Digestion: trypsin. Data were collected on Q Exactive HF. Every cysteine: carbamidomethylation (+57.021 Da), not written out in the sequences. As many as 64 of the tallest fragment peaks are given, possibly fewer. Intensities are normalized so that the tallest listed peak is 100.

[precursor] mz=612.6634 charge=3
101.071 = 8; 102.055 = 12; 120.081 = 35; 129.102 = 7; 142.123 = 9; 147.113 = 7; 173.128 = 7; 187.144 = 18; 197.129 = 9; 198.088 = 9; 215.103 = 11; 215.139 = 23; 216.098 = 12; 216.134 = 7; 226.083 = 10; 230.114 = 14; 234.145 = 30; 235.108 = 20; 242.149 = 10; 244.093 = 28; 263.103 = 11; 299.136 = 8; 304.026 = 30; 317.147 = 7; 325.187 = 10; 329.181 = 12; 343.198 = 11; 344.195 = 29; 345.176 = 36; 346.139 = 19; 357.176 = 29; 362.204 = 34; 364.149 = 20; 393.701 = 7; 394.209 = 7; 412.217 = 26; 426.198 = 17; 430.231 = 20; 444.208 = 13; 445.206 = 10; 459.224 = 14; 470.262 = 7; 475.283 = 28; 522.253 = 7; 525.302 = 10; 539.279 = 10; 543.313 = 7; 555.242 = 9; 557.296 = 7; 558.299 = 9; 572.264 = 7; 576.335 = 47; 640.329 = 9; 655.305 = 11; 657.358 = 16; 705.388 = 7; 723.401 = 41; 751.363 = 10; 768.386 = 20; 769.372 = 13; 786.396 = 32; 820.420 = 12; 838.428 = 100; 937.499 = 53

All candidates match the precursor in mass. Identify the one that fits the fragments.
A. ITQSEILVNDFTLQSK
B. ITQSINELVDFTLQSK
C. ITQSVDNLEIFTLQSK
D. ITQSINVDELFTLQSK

B, that is, ITQSINELVDFTLQSK.

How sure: 99%
Peak labels:
- 147.113: y1
- 234.145: y2
- 362.204: y3
- 475.283: y4
- 576.335: y5
- 723.401: y6
- 838.428: y7
- 937.499: y8
- 215.139: b2
- 343.198: b3
- 430.231: b4
- 543.313: b5
- 657.358: b6
- 786.396: b7
- 129.102: y1-H2O
- 216.134: y2-H2O
- 344.195: y3-H2O
- 345.176: y3-NH3
- 705.388: y6-H2O
- 820.420: y7-H2O
- 197.129: b2-H2O
- 325.187: b3-H2O
- 412.217: b4-H2O
- 525.302: b5-H2O
- 640.329: b6-NH3
- 768.386: b7-H2O
- 769.372: b7-NH3
- 187.144: a2
- 198.088: internal-QS-H2O
- 215.103: internal-VD
- 216.098: internal-QS
- 226.083: internal-NE-H2O
- 230.114: internal-TQ
- 235.108: internal-DF-CO
- 242.149: internal-LQ
- 244.093: internal-NE
- 263.103: internal-DF
- 299.136: internal-TQS-H2O
- 317.147: internal-TQS
- 329.181: internal-QSI
- 346.139: internal-DFT-H2O
- 357.176: internal-INE
- 364.149: internal-DFT
- 444.208: internal-SINE
- 470.262: internal-INEL
- 101.071: imm. Q
- 102.055: imm. E
- 120.081: imm. F